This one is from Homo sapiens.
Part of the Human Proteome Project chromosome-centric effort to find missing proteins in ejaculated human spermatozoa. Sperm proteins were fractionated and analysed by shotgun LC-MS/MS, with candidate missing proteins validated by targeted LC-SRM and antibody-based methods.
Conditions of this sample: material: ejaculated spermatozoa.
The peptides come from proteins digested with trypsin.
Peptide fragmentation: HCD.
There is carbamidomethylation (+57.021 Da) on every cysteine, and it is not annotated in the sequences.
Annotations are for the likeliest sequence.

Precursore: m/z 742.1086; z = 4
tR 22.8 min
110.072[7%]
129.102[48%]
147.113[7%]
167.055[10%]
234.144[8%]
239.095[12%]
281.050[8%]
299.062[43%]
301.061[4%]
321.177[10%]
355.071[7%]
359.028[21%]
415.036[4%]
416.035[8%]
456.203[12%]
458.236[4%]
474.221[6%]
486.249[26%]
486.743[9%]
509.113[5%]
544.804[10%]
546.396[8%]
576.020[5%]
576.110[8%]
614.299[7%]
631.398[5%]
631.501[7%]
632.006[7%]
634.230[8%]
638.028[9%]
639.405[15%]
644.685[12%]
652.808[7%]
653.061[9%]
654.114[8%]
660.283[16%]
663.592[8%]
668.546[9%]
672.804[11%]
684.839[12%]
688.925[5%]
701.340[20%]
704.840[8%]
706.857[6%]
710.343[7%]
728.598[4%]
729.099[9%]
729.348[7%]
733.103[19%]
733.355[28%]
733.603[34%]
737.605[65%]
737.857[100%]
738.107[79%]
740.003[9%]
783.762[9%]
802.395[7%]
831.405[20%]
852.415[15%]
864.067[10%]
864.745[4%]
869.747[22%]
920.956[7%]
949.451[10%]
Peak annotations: 737.857 precursor-NH3^4 | 738.107 precursor-NH3^4 isotope | 737.605 precursor-H2O^4 | 129.102 y1-H2O | 486.249 y8^2 | 869.747 y22^3 | 831.405 y21^3 | 852.415 y14^2 | 321.177 y3 | 234.144 y2 | 920.956 y15^2 | 614.299 y15^3 | 802.395 y20^3 | 147.113 y1 | 110.072 immonium H | 706.857 y12^2 | 474.221 b4 | 458.236 y4
Proposed sequence: ETKN(+0.98)SHQNKGHYQNVVEVREEHSSK (75%) or ETKNSHQN(+0.98)KGHYQNVVEVREEHSSK (15%) or ETKNSHQ(+0.98)NKGHYQNVVEVREEHSSK (10%)
Too few site-determining ions to place the modification firmly.
Neutral mass: 2964.405 Da